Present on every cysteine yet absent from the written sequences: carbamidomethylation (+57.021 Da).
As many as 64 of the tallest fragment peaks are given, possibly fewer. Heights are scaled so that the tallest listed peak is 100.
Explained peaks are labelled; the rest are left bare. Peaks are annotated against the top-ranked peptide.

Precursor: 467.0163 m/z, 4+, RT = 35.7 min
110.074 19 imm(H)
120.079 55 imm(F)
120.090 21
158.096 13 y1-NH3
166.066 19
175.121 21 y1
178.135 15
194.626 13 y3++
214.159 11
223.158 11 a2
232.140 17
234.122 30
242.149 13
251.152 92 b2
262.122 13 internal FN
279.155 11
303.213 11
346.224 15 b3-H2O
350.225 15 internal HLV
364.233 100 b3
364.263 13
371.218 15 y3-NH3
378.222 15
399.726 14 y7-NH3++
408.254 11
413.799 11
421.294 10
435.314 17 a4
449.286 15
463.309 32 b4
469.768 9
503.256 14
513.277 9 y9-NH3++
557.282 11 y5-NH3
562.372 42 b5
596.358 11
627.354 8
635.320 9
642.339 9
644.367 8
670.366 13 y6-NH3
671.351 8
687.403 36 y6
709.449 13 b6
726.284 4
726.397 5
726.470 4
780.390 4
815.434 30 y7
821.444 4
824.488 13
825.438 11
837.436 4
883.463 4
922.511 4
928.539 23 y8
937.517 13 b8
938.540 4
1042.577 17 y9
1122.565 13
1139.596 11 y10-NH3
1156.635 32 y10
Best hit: IHLVVFNNLQLADGRR
P(correct): 99%
Not ruled out: -
Elemental formula: C83H137N27O22
Calculated mass: 1864.0431 Da
Mass error: -3.8 ppm
Bond coverage: 11 of 15
Measured neutral mass: 1864.036 Da
Residues the ladder does not order: I1-H2, L11-D13, G14-R15

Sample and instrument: The sample was prepared from Mus musculus. Experimental condition: material: urine. Proteins were cut into peptides with trypsin. Instrument: TripleTOF 5600.